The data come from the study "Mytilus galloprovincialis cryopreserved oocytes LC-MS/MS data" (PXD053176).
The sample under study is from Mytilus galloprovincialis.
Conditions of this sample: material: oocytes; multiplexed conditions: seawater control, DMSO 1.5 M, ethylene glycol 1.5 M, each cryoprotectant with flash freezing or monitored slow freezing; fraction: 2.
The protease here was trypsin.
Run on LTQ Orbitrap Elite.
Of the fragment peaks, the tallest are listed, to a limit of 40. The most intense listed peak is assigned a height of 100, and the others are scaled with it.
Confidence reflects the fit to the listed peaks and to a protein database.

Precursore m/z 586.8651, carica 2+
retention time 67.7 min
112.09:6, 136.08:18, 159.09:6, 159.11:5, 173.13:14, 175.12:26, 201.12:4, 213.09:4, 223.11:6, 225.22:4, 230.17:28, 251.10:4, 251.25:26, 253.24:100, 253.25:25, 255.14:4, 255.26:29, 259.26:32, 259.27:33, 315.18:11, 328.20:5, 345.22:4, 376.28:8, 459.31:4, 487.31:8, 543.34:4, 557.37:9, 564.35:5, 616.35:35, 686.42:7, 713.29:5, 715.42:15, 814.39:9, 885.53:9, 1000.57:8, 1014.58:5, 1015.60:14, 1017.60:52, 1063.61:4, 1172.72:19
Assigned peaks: 175.12: y_1 +R | 345.22: y_3 +GI | 557.37: y_5 +VI | 686.42: y_6 +E | 487.31: b_2 +K[TMT6plex]E | 616.35: b_3 +E | 715.42: b_4 +V | 885.53: b_6 +IG | 328.20: y_3-NH3 | 459.31: a_2 | 1172.72: precursor | 112.09: imm(R-NH3) | 230.17: tag ion
Candidate peptides:
1) K[TMT6plex]EEVIGIR (85%)
Modified residues: a TMT 6/10/11-plex tag on K1 | Molecular formula: C49[13C]4H94N13[15N]O15 | Theoretical neutral mass: 1171.7128 Da | From protein: Microtubule-associated protein 1 light chain (MGAL_10B024549, A0A8B6EQU4) | Neutral mass: 1171.716 Da | Residues whose order the peaks leave open: K1-E2